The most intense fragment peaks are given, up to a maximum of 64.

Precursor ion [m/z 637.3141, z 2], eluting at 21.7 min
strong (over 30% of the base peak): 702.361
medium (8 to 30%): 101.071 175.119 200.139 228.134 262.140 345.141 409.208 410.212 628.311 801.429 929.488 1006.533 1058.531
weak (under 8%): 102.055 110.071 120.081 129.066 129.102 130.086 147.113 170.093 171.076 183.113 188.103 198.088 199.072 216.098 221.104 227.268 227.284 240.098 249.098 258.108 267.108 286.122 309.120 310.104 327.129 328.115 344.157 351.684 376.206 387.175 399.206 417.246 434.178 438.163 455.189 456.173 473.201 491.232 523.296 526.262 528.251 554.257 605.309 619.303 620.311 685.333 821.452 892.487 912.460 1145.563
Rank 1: QSEQVPGMIER (high, 99%)
Calculated mass: 1272.6132 Da | Precursor error: +0.3 ppm | Share of listed intensity explained: 69% | Backbone bonds with an ion: 8 of 10 | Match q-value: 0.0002 | Neutral mass: 1272.614 Da | Peptide ends: one end was not made by the enzyme | Order not fixed by the main ion series: G7-M8, I9-E10
Labelled peaks:
101.07  a1
102.06  imm. E
175.12  y1
188.10  a2
198.09  b2-H2O
199.07  b2-NH3
200.14  QV-CO internal
216.10  b2
228.13  QV internal
240.10  EQ-H2O internal
258.11  EQ internal
286.12  PGM internal
327.13  b3-H2O
328.12  b3-NH3
345.14  b3
351.68  y6++
399.21  PGMI internal
417.25  y3
455.19  b4-H2O
456.17  b4-NH3
473.20  b4
528.25  PGMIE internal
554.26  b5-H2O
605.31  y5
628.31  p-H2O++
685.33  y6-NH3
702.36  y6
801.43  y7
912.46  y8-NH3
929.49  y8
1058.53  y9
1145.56  y10

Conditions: The enzyme used for digestion was trypsin. How were the ions fragmented? By HCD.